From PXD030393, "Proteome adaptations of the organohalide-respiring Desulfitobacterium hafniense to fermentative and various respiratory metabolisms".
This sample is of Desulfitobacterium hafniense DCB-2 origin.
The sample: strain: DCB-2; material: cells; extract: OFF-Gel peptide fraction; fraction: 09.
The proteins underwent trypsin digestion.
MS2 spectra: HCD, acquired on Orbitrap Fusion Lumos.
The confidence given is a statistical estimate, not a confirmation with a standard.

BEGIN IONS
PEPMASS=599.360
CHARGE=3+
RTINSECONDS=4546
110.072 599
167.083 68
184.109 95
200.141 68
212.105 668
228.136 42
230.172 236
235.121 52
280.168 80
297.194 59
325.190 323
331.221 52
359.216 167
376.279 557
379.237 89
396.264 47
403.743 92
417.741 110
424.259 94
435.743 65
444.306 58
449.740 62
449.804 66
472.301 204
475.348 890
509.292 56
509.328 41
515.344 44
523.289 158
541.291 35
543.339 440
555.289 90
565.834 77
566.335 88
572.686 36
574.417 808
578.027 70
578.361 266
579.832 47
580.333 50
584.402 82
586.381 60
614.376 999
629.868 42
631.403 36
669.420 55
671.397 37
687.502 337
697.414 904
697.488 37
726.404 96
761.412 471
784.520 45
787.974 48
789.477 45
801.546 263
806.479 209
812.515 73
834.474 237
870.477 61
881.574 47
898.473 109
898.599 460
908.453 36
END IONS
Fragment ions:
ion	m/z
y1 +K(tmt)	376.279
y2 +V	475.348
y3 +V	574.417
y4 +I	687.502
y5 +N	801.546
y6 +P	898.599
y6++	449.804
b1 +(tmt)-E	359.216
b2 +L	472.301
b3 +A	543.339
b4 +A	614.376
b5 +M(ox)	761.412
b6 +H	898.473
b6++	449.740
b8++ +PN	555.289
y5-NH3	784.520
y6-NH3	881.574
b5-CH4SO	697.414
b6-CH4SO	834.474
a1	331.221
a2	444.306
a3	515.344
a4	586.381
a6	870.477
precursor-CH4SO+++	578.027
PN-CO internal	184.109
NI-CO internal	200.141
PN internal	212.105
NI internal	228.136
HP internal	235.121
PNI internal	325.190
PNIV internal	424.259
Imm-H	110.072
whole tag	230.172
Peptide call: (tmt)-ELAAM(ox)HPNIVVK(tmt) 0.99
Mods: a TMT 6/10/11-plex tag on the N-terminus, oxidation on M5 and a TMT 6/10/11-plex tag on K12; Formula: C75[13C]8H140N18[15N]2O21S; Calculated mass: 1795.0432 Da; Explained intensity: 81%; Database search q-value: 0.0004; Protein match: Probable transaldolase (tal, B8FZ81); Protein positions: 72-83; Species: Desulfitobacterium hafniense; Order not shown by the fragments: none